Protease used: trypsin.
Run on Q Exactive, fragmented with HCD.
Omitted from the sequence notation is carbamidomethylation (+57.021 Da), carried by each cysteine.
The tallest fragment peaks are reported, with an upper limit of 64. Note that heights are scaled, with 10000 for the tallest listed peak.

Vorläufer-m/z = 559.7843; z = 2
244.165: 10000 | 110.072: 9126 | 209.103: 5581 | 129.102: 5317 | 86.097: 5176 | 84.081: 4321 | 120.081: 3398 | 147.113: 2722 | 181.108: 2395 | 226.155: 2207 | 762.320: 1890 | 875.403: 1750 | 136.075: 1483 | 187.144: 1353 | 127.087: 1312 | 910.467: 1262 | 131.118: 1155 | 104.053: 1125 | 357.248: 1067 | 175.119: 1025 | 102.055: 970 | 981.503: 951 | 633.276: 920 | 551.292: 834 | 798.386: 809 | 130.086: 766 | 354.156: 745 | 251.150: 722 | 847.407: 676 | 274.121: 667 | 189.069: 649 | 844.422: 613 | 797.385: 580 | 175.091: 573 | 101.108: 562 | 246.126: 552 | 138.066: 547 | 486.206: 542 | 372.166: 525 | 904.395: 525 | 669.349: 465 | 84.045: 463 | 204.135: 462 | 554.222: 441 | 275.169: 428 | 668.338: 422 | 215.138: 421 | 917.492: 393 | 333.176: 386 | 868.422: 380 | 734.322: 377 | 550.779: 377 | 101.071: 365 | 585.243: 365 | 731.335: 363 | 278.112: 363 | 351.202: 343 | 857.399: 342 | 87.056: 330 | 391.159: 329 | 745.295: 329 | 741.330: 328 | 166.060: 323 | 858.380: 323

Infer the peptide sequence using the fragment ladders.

Precursor record: m/z 559.7843 | charge 2+ | neutral mass 1117.554 Da.

y series from the C-terminal end, starting value H2O + H+ (19.018):
y1 147.113: +128.095 = K
y2 244.165: +97.052 = P
y3 357.248: +113.083 = L/I
y? 910.467: +553.219 = unidentified residues
y? 981.503: +71.036 = A
Gap between the last y ion and the whole peptide (MH+): 137.06 = H

The b-ion series, read from the N-terminus, with a start of 1.007 (one proton):
b2 209.103: +208.096 = perhaps A + H (order unknown)
b3 372.166: +163.063 = Y
b4 486.206: +114.040 = N
b5 633.276: +147.070 = F
b6 762.320: +129.044 = E
b7 875.403: +113.083 = L/I
Gap between the last b ion and the whole peptide (MH+, less water): 225.15 = perhaps K + P (order unknown)

The peptide matched here is HAYNFELPK; its mass is calculated as 1117.556 Da. Caveat: nothing in these steps tells L from I.

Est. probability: 99%
Peak assignments: 84.045 (Imm-E-H2O); 84.081 (Imm-K-NH3); 86.097 (Imm-L/I); 87.056 (Imm-N); 101.108 (Imm-K); 102.055 (Imm-E); 110.072 (Imm-H); 120.081 (Imm-F); 129.102 (y1-H2O); 130.086 (y1-NH3); 136.075 (Imm-Y); 147.113 (y1); 181.108 (a2); 209.103 (b2); 226.155 (y2-H2O); 244.165 (y2); 278.112 (internal YN); 354.156 (b3-H2O); 357.248 (y3); 372.166 (b3); 391.159 (internal NFE); 486.206 (b4); 550.779 (prec-H2O++); 554.222 (internal YNFE); 633.276 (b5); 734.322 (a6); 745.295 (b6-NH3); 762.320 (b6); 847.407 (a7); 857.399 (b7-H2O); 858.380 (b7-NH3); 875.403 (b7); 910.467 (y7); 981.503 (y8)